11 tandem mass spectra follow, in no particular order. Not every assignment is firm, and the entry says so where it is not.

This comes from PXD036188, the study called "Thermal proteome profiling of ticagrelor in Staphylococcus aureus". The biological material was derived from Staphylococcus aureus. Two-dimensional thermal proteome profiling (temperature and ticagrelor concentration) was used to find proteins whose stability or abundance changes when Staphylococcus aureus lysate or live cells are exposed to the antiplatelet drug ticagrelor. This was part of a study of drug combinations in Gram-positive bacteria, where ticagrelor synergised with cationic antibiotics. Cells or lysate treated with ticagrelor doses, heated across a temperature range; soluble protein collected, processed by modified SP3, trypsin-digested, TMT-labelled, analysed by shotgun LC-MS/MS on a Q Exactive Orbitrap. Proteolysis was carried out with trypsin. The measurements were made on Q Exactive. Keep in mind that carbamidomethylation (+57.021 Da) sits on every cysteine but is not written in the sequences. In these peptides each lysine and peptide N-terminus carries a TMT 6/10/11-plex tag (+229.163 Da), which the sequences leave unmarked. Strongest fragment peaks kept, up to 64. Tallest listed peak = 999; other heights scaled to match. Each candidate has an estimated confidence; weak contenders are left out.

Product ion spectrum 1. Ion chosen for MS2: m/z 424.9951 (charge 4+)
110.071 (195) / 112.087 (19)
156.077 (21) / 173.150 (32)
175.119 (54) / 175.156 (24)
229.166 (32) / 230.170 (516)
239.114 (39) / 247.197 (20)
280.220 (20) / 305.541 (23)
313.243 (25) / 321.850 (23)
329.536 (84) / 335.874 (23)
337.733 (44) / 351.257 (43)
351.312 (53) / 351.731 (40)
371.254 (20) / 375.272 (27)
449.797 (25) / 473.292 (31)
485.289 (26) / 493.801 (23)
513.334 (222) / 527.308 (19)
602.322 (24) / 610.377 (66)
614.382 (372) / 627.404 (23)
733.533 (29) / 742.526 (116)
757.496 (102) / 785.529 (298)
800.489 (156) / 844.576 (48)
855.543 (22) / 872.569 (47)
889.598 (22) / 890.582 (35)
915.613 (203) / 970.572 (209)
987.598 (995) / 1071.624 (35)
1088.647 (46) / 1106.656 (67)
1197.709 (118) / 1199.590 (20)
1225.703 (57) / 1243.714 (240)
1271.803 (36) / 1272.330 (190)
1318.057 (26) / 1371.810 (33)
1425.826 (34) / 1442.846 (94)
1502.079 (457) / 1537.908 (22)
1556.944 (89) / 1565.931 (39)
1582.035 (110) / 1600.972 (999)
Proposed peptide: unassigned

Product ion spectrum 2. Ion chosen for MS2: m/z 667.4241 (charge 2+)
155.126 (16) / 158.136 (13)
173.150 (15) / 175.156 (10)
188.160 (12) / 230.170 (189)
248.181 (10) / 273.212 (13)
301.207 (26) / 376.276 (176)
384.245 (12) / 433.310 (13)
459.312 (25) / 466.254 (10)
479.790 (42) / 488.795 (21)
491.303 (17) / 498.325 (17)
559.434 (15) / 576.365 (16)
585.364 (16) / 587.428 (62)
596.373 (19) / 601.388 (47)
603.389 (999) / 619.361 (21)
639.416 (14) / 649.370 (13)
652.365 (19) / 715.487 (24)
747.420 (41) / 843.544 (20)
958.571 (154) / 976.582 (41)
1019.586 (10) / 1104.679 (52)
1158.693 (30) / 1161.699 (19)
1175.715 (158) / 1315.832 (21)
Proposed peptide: unidentified

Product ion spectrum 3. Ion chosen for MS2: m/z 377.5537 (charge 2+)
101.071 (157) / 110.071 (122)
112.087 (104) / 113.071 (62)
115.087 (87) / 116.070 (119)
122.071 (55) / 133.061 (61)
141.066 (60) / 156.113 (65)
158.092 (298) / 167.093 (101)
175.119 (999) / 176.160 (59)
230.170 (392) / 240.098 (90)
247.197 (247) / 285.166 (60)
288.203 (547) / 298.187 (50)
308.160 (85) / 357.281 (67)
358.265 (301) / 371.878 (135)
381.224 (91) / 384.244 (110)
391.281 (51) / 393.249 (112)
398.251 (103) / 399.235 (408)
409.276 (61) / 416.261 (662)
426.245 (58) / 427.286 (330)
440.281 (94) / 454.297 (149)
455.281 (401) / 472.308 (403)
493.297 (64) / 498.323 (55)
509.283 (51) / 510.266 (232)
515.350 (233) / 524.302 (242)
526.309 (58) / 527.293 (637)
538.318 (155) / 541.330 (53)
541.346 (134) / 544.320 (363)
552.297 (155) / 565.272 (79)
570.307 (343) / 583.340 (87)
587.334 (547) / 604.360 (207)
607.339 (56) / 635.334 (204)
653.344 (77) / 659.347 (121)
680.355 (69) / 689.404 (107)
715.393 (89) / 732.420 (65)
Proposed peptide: unassigned

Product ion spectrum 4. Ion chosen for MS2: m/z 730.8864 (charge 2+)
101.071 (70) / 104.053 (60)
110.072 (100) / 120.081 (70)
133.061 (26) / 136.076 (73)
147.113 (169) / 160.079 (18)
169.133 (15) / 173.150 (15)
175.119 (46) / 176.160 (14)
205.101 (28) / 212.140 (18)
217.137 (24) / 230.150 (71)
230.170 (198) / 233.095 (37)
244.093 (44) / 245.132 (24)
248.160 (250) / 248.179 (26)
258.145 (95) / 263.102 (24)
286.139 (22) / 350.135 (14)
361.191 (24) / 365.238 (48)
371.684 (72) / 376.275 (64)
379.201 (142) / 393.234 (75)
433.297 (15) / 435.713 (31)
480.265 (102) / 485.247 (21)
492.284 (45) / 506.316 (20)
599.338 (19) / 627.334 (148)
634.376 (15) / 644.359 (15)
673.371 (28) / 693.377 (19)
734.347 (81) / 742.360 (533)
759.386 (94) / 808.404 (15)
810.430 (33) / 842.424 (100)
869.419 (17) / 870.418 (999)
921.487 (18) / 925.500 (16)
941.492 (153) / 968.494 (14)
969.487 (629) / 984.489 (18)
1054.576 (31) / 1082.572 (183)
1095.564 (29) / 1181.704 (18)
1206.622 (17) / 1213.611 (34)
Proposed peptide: unknown

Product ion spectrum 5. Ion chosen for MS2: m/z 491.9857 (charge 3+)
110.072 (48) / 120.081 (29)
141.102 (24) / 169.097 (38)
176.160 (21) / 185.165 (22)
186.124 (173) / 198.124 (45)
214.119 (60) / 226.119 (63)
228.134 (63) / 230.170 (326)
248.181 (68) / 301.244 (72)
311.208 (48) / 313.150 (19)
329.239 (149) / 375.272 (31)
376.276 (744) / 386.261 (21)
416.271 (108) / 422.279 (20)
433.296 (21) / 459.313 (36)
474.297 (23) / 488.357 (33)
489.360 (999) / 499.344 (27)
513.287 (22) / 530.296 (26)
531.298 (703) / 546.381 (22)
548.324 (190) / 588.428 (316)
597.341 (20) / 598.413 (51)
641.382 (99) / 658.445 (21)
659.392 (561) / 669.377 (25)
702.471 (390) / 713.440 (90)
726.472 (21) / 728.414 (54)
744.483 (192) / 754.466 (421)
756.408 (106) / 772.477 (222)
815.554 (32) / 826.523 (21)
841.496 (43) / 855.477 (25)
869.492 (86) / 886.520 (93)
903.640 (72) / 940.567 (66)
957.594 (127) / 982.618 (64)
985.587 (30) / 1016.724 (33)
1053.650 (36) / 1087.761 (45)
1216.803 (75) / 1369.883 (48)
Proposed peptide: VTTQLNVLK
Probability: 0.50
Next best: VTTQLVNLK 0.10
These differ by one swap of neighbours.
Ion assignments under the best match:
376.28 y1 +K
489.36 y2 +L
588.43 y3 +V
702.47 y4 +N
815.55 y5 +L
329.24 b1 +V
659.39 b4 +TTQ
772.48 b5 +L
886.52 b6 +N
985.59 b7 +V
641.38 b4-H2O
754.47 b5-H2O
869.49 b6-NH3
301.24 a1
744.48 a5
957.59 a7
186.12 internal NV-CO
214.12 internal NV
228.13 internal LN
230.17 whole tag

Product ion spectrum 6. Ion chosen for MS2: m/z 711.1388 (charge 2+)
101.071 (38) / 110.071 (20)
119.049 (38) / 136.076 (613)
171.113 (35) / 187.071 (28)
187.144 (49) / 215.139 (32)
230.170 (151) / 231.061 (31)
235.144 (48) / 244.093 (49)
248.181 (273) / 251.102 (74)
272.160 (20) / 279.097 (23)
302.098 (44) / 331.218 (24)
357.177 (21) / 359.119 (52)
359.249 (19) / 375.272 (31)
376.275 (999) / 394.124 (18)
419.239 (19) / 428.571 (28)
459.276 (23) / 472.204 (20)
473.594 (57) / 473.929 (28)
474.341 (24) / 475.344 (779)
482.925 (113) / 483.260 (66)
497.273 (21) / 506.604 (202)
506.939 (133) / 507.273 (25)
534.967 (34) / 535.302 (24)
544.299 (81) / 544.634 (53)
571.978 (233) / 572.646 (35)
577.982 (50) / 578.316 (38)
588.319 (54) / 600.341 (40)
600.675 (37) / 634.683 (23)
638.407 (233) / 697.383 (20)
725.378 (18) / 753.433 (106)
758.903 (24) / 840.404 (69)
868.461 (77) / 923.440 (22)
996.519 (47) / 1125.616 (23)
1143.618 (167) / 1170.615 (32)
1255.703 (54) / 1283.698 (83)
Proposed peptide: unidentified

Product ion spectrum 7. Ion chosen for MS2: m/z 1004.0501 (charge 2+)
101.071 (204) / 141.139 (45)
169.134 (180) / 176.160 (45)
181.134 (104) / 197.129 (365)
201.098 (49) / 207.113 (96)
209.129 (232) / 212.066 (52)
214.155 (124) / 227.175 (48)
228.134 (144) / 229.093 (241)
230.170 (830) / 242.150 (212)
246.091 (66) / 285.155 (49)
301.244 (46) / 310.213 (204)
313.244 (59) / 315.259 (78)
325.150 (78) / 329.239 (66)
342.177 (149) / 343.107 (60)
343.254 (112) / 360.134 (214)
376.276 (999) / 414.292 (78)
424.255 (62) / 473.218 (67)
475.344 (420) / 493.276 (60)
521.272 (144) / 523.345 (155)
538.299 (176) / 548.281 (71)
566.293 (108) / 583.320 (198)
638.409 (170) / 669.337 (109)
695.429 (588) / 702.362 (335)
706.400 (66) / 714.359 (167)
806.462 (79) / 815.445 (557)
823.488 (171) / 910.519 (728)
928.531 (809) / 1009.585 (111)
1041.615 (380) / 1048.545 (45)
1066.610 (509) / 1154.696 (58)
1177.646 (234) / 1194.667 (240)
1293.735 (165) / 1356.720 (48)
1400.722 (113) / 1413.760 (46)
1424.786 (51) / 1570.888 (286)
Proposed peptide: unknown

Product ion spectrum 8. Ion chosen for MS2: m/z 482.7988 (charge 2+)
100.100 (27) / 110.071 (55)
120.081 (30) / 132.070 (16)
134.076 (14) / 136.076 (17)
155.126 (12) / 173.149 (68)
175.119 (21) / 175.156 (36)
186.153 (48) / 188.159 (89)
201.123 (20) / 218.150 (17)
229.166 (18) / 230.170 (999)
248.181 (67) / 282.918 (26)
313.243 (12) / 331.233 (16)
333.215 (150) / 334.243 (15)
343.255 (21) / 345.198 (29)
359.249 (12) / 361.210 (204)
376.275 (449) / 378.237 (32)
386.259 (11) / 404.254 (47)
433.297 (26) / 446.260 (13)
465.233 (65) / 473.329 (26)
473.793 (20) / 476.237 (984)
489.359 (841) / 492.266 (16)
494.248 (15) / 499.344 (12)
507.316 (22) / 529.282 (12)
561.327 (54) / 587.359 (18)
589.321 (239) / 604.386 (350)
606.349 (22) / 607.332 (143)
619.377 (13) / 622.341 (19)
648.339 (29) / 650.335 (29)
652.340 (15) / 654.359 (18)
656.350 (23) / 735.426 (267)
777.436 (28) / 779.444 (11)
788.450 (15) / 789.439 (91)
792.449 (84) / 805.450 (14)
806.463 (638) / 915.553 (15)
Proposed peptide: unidentified

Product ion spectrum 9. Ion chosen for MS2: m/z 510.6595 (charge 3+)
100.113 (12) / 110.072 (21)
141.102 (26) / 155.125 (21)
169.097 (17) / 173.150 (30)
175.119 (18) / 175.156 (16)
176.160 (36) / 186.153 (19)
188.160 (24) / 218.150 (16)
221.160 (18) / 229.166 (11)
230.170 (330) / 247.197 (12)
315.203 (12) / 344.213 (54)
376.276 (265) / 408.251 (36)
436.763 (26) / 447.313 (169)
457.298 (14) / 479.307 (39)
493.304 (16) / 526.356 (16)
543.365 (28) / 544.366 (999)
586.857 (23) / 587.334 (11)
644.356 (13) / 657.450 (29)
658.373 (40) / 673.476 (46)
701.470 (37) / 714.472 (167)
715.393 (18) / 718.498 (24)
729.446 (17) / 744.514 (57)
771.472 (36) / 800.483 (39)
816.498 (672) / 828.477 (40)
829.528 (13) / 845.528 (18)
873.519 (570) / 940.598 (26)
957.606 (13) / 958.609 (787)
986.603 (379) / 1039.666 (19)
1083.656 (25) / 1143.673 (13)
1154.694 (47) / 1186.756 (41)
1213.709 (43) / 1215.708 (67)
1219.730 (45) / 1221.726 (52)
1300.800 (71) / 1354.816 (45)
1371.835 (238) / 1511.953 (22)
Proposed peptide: no reliable match

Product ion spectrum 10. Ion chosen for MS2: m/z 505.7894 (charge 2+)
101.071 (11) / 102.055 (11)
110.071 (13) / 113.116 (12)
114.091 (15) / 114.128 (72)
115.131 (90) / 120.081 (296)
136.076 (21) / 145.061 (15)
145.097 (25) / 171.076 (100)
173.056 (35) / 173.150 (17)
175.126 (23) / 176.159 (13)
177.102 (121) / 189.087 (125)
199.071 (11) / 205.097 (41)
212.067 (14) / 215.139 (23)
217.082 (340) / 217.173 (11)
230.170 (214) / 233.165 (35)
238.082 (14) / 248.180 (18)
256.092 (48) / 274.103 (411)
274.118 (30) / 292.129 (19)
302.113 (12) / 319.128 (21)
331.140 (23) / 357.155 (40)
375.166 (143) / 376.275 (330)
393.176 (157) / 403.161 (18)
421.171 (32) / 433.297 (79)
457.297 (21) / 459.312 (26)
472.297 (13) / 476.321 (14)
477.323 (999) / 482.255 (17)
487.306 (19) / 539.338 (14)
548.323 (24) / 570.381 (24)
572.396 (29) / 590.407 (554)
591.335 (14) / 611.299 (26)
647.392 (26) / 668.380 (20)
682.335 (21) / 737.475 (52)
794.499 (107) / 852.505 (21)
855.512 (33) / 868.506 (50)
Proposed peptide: not identified

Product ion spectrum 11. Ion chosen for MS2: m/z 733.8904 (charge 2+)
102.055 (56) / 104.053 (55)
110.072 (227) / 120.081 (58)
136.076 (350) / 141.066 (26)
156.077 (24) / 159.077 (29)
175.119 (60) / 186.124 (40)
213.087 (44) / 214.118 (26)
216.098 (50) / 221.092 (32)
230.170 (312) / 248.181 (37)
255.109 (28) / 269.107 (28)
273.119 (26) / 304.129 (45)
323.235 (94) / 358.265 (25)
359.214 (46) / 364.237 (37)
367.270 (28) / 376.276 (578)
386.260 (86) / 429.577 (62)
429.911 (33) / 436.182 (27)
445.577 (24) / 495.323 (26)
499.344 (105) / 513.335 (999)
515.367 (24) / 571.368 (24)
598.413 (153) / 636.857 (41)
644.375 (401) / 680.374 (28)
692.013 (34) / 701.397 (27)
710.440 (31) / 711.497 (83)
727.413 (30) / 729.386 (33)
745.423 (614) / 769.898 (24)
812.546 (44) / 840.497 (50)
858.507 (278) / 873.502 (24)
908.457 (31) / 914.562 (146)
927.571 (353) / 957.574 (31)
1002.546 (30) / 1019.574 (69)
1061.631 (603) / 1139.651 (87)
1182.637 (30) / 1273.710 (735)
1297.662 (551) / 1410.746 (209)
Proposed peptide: unknown